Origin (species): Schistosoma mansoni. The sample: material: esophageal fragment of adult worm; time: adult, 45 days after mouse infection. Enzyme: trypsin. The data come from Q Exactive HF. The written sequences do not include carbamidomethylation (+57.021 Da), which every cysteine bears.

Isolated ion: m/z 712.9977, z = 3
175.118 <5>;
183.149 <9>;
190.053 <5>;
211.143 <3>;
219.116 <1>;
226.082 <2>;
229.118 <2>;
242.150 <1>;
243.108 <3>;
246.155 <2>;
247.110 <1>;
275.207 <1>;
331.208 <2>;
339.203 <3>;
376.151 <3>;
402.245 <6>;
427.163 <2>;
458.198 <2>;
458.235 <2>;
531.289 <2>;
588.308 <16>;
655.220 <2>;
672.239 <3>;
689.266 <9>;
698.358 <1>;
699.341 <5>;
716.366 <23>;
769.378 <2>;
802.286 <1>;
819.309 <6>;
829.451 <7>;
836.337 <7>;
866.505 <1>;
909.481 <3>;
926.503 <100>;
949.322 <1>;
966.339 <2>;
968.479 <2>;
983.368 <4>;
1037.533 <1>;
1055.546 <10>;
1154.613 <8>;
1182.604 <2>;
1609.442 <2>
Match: NQNTCAFM[+15.9949]VEPIQGEAGVR [high]
Formula: C88H141N27O31S2; Mass error: -0.7 ppm; Cleavages seen: 14 of 18; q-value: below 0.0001
Assigned peaks: 926.503 [y9]; 716.366 [y7]; 588.308 [y6]; 1055.546 [y10]; 689.266 [b6]; 183.149 [internal-PI-CO]; 1154.613 [y11]; 829.451 [y8]; 836.337 [b7]; 819.309 [b7-NH3]; 402.245 [y4]; 699.341 [y7-NH3]; 175.118 [y1]; 983.368 [b8]; 243.108 [b2]; 376.151 [internal-M[+15.9949]VE]; 672.239 [b6-NH3]; 909.481 [y9-NH3]; 339.203 [internal-PIQ]; 211.143 [internal-PI]; 226.082 [b2-NH3]; 966.339 [b8-NH3]; 458.198 [b4]; 229.118 [internal-VE]; 331.208 [y3]; 531.289 [y5]; 698.358 [y7-H2O]; 242.150 [internal-IQ]; 247.110 [internal-M[+15.9949]V]; 219.116 [internal-M[+15.9949]V-CO]; 1037.533 [y10-H2O]